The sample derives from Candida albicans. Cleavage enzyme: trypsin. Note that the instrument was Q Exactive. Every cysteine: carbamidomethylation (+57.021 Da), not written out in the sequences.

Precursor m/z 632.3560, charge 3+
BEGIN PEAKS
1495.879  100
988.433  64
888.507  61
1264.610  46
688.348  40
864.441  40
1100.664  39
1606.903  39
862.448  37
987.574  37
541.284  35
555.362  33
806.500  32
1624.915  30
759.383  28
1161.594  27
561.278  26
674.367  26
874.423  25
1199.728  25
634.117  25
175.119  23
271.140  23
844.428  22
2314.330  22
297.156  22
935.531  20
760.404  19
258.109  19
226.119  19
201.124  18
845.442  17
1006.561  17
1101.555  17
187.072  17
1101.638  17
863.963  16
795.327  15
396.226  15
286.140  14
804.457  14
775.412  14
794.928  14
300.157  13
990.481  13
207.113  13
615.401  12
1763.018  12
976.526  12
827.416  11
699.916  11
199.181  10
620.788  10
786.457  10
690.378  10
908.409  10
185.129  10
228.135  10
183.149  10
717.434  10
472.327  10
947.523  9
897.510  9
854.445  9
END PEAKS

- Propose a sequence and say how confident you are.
  NGVEPAQVLVSWAIQRK
Posterior probability: 99%
Alternative assignments: none close

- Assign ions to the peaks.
  y5 615.401 | y7 888.507 | y8 987.574 | y9 1100.664 | y10 1199.728 | y12++ 699.916 | y13 1495.879 | y14 1624.915 | b3 271.140 | y14-H2O 1606.903 | y14-NH3++ 804.457 | int GVE 286.140 | int PAQ 297.156 | int PAQV 396.226
Further peaks fit a co-eluting peptide: FRQELTSLADVYINDAFGTAHR (4+), giving y1 175.119 | y5 541.284 | b4 561.278 | b5 674.367 | b6 775.412 | b7 862.448 | y8 874.423 | b10 1161.594 | y11 1264.610